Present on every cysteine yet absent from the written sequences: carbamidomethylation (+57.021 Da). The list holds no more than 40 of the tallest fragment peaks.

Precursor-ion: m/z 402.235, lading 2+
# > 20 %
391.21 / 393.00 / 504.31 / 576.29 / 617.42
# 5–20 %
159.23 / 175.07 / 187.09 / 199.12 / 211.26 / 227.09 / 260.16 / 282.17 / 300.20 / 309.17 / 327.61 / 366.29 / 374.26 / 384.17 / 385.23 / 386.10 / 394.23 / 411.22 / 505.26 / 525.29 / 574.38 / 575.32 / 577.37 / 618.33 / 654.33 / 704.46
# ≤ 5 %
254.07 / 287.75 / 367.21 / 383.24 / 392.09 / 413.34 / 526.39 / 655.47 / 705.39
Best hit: VSLLTDR
Est. probability: 0.99
Runners-up: none
Modifications: none | Explained intensity: 66% | Bond coverage: 5 of 6 | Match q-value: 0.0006 | Taxon: Thermaerobacillus caldiproteolyticus | Precursor neutral mass: 802.455 Da
Annotated peaks:
* 175.07 = y1 +R
* 391.21 = y3 +TD
* 504.31 = y4 +L
* 617.42 = y5 +L
* 309.17 = y5(2+)
* 704.46 = y6 +S
* 187.09 = b2 +VS
* 300.20 = b3 +L
* 413.34 = b4 +L
* 374.26 = y3-NH3
* 282.17 = b3-H2O
* 159.23 = a2
* 393.00 = p-H2O(2+)
* 392.09 = y3 iso1
* 505.26 = y4 iso1
* 618.33 = y5 iso1
* 705.39 = y6 iso1

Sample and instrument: Source species: Thermaerobacillus caldiproteolyticus. Recorded for this sample: strain: 1A02591; material: culture supernatant (secretome); medium: casein medium (0.3% casein, 0.2% yeast extract, artificial seawater, pH 7.5); time: 12 h growth at 55°C; extract: TCA/acetone precipitated proteins, trypsin digest; genome: JAEILW000000000. Digest: trypsin. Acquired on LTQ Orbitrap Elite with CID. Expect fragment mass errors of up to 0.5 m/z.